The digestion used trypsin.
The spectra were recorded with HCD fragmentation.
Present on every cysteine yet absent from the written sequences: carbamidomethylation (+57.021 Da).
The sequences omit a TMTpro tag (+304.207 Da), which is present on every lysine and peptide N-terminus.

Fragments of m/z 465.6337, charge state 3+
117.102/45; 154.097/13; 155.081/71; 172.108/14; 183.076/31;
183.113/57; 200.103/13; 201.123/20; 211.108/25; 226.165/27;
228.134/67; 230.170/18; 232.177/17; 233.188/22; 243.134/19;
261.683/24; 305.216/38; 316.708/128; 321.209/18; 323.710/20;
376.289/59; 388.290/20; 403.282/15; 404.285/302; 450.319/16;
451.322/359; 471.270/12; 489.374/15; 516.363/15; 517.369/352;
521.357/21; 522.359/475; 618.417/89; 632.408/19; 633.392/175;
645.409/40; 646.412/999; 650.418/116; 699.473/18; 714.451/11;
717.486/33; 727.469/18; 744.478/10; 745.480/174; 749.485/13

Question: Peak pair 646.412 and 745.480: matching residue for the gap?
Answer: They sit 99.068 apart, and that matches valine (V) (residue mass 99.068).

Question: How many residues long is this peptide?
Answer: Residue count: 7.

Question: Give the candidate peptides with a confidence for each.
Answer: VIEVQAK [0.99]

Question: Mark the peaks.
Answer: 172.108 (internal-QA-28); 200.103 (internal-QA); 226.165 (y1^2); 228.134 (internal-VQ); 243.134 (internal-IE); 261.683 (y2^2); 305.216 (intact tag); 376.289 (a1); 404.285 (b1); 451.322 (y1); 489.374 (a2); 517.369 (b2); 522.359 (y2); 618.417 (a3); 632.408 (y3-18); 633.392 (y3-17); 646.412 (b3); 650.418 (y3); 717.486 (a4); 727.469 (b4-18); 745.480 (b4); 749.485 (y4)

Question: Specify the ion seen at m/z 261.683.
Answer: At m/z 261.683: y2^2, corresponding to the last 2 residues (AK), charge 2+.

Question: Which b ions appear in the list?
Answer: b1, b2, b3 and b4.